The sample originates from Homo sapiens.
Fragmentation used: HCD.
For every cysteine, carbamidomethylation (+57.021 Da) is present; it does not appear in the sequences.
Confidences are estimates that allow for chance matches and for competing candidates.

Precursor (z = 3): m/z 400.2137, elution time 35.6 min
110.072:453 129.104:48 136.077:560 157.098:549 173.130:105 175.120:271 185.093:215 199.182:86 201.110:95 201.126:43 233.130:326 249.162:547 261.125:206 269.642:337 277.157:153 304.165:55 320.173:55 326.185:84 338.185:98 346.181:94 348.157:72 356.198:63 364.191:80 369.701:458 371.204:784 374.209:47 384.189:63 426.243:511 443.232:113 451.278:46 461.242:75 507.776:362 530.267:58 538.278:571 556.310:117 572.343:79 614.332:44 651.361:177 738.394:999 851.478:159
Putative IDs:
* SPYISIHPER | firm
Mods: none; Theoretical neutral mass: 1197.6142 Da; Mass error: +4.2 ppm; Share of listed intensity explained: 91%; Backbone bonds with an ion: 9 of 9; Protein: Integrin beta-8 (ITGB8, P26012); Residues: 197-206
Annotated peaks:
immonium H 110.072
immonium Y 136.077
a2 157.098
int. IS-CO 173.130
y1 175.120
b2 185.093
y3++ 201.110
int. IS 201.126
int. YI-CO 249.162
y4-NH3++ 261.125
y4++ 269.642
int. YI 277.157
y2 304.165
int. SIH-H2O 320.173
y5++ 326.185
int. SIH 338.185
int. YIS-H2O 346.181
b3 348.157
int. YIS 364.191
y6++ 369.701
y9+++ 371.204
int. PYI 374.209
y3-NH3 384.189
y7++ 426.243
b4-H2O 443.232
b4 461.242
y8++ 507.776
b5-H2O 530.267
y4 538.278
y5 651.361
y6 738.394
y7 851.478